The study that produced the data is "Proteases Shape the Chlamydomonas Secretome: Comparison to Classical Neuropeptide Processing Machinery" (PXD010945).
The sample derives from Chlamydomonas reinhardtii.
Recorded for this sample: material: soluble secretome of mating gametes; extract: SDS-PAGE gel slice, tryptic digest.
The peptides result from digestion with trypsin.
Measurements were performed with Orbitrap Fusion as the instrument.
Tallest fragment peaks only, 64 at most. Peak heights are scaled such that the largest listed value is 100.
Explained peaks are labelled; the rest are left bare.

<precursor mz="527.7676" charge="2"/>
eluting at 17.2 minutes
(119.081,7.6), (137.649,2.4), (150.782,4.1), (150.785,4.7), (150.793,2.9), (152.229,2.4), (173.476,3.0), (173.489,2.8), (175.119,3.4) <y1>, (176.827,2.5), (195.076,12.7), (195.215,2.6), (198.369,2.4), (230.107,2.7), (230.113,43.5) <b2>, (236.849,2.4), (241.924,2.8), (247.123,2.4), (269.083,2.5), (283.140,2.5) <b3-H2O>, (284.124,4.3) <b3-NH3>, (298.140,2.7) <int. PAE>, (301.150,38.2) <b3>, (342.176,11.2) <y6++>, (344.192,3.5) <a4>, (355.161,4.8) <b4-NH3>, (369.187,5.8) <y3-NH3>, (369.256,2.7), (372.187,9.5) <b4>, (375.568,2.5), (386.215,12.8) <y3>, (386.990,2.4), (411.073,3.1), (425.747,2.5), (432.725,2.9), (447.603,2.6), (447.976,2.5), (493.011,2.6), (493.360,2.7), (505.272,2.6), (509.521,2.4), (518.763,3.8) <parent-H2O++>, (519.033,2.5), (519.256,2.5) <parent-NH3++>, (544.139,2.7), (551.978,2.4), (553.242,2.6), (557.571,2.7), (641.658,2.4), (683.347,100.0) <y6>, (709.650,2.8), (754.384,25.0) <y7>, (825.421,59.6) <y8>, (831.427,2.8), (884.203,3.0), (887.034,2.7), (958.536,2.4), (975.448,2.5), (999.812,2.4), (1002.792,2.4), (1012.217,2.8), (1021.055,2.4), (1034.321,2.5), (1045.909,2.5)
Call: TQAAPAEPNR (confidence 99%)
Elemental formula: C43H71N15O16
Theoretical neutral mass: 1053.5203 Da
Precursor mass error: +0.3 ppm
Cleavages seen: 5 of 9
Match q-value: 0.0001
From protein: tRNA-binding domain-containing protein (CHLRE_01g046652v5, A0A2K3E7P6)
Taxon: Chlamydomonas reinhardtii
Measured neutral mass: 1053.521 Da
Order taken from the database: T1-Q2, P5-E7, P8-N9